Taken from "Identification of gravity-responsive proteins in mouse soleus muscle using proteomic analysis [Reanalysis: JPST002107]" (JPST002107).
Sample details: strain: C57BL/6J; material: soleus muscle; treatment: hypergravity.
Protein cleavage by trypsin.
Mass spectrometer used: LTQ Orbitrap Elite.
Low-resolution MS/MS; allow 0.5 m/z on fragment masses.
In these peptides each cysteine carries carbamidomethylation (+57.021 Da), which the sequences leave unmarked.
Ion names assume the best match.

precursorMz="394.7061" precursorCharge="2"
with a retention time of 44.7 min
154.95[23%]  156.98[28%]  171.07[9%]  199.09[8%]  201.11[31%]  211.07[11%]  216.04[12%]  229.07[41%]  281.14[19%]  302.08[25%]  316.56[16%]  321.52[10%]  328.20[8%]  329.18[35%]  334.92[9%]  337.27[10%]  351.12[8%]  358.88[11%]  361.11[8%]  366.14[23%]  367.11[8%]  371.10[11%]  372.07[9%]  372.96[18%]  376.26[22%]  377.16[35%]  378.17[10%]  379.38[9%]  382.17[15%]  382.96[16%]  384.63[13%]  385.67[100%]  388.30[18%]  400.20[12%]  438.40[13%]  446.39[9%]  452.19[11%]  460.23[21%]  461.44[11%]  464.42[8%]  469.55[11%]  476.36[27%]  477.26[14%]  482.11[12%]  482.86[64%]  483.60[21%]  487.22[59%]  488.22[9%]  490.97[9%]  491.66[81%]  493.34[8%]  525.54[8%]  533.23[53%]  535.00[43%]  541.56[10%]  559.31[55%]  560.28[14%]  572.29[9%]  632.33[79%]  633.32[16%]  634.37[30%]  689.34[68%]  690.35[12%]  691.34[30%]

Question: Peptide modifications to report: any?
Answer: None.

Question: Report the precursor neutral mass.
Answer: That works out to 787.398 Da: (m/z − 1.00728) × 2.

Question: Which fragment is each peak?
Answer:
329.18,y3
400.20,y4
201.11,y4²⁺
487.22,y5
634.37,y6
691.34,y7
302.08,b3
460.23,b5
361.11,a4
385.67,parent-H2O²⁺
488.22,y5+i

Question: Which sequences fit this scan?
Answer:
  PGFSAPGR, 99%

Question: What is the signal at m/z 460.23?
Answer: The ion b5 accounts for m/z 460.23: the first 5 residues (PGFSA), charge 1+.